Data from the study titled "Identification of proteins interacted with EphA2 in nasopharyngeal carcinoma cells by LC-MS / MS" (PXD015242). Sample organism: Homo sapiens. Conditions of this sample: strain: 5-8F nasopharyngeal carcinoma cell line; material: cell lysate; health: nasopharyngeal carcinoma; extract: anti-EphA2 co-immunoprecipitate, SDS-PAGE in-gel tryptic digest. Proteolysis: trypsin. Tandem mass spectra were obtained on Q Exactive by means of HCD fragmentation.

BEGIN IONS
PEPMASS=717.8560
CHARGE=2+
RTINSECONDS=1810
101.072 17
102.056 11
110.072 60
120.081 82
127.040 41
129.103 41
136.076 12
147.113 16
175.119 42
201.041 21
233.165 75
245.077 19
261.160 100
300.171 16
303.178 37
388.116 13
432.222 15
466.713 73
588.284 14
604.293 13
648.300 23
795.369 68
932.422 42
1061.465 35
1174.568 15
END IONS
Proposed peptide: FLLEHFTDEQR
P(correct): 99%
Precursor mass error: +2.5 ppm | Cleavages seen: 8 of 10 | Source protein: Condensin-2 complex subunit D3 (NCAPD3, P42695) | Residues: 1102-1112
Peak annotations: 101.072 [Imm-Q], 102.056 [Imm-E], 110.072 [Imm-H], 120.081 [Imm-F], 175.119 [y(1)], 233.165 [a(2)], 245.077 [int. DE], 261.160 [b(2)], 303.178 [y(2)], 432.222 [y(3)], 466.713 [y(7)²⁺], 648.300 [y(5)], 795.369 [y(6)], 932.422 [y(7)], 1061.465 [y(8)], 1174.568 [y(9)]